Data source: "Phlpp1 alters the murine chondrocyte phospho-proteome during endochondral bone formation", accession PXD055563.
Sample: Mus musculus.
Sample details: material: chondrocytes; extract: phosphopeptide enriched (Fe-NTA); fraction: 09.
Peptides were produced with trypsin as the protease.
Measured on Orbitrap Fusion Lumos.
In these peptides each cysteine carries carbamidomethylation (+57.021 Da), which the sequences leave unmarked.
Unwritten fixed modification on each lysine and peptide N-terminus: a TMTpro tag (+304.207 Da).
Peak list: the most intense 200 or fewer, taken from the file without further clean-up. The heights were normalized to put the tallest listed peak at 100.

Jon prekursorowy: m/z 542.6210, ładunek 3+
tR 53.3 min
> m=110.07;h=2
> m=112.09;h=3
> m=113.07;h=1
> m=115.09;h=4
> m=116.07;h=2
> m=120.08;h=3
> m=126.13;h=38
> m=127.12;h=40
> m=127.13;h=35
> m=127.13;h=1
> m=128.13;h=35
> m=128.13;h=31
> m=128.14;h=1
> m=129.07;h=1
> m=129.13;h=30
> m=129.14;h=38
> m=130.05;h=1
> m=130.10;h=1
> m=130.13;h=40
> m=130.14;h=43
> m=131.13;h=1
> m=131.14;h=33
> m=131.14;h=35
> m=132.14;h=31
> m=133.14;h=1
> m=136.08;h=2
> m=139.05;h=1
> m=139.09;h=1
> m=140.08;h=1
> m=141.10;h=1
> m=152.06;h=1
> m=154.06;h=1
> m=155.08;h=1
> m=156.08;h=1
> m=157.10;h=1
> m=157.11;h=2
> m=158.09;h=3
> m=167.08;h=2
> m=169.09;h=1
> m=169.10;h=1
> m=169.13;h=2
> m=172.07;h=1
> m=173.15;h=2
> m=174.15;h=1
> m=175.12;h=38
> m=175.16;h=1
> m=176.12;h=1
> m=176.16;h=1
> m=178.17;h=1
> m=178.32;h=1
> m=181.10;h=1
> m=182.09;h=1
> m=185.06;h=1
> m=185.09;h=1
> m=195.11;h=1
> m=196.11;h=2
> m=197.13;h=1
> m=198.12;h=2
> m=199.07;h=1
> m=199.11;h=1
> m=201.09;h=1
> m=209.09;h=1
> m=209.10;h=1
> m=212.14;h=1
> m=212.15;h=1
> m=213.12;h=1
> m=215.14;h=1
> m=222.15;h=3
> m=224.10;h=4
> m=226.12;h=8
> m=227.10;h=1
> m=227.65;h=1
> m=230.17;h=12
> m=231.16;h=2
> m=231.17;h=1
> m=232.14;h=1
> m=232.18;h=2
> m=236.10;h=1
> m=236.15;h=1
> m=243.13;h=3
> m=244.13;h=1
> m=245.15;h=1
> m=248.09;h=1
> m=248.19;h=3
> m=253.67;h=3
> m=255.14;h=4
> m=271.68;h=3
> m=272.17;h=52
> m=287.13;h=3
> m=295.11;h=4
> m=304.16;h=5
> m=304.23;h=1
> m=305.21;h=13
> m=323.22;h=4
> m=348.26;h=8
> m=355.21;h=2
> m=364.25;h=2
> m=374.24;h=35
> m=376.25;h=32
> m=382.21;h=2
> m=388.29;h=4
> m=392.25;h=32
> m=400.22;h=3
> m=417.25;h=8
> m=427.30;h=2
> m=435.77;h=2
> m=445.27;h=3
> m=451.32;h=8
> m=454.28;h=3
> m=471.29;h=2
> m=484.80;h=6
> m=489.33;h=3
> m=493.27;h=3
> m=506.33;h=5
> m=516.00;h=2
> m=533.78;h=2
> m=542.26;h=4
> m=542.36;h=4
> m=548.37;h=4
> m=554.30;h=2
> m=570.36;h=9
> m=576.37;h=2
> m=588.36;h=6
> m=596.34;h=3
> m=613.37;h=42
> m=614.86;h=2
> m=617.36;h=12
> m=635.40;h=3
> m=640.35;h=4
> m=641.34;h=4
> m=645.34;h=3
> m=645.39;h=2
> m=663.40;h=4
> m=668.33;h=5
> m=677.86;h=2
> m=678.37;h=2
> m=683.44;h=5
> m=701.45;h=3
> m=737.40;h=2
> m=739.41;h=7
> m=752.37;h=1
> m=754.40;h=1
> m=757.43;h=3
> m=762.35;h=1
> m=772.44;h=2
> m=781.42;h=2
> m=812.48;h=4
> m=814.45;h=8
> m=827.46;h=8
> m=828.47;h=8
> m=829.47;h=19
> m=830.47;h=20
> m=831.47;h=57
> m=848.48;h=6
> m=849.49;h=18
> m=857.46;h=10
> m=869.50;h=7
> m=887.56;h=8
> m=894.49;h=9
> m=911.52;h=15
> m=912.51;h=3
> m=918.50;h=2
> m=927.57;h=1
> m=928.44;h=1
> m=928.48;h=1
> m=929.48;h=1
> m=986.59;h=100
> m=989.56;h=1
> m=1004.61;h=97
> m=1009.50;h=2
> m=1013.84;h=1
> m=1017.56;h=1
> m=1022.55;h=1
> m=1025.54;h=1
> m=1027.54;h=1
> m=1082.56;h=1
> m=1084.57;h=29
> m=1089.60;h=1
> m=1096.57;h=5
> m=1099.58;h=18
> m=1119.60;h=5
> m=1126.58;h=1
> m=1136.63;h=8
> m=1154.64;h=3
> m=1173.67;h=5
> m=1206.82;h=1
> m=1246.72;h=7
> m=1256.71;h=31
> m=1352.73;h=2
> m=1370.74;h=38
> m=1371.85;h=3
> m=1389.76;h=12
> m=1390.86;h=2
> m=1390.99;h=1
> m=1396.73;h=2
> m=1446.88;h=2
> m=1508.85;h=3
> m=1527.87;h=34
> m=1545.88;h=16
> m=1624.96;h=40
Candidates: {"SPQPGFVRT[Phospho]PR": "98%"}
PTMs: phosphorylation on T9; Chemical formula: C63[13C]7H114N19[15N]2O21P; Precursor mass error: +0.0 ppm; Matched intensity: 40%; Bonds covered: 7 of 10; Taxon: Mus musculus; Neutral mass: 1624.841 Da; Order not fixed by the main ion series: P2-Q3, P4-F6
Fragment ions: 175.12 y1+, 272.17 y2+, 1009.50 y8+, 392.25 b1+, 617.36 b3+, 918.50 b6+, 1017.56 b7+, 1173.67 b8+, 157.11 y1-H2O+, 158.09 y1-NH3+, 255.14 y2-NH3+, 355.21 y3-H3PO4+, 911.52 y8-H3PO4+, 1136.63 y10-H3PO4+, 471.29 b2-H2O+, 754.40 b5-NH3+, 1256.71 b9-H3PO4+, 364.25 a1+, 112.09 imm. R-NH3, 120.08 imm. F, 305.21 tag ion, 126.13 reporter, 127.12 reporter, 127.13 reporter, 127.13 reporter, 128.13 reporter, 128.13 reporter, 128.14 reporter, 129.13 reporter, 129.14 reporter, 130.13 reporter, 130.14 reporter, 131.13 reporter, 131.14 reporter, 131.14 reporter, 132.14 reporter, 133.14 reporter, 176.12 y1+ iso1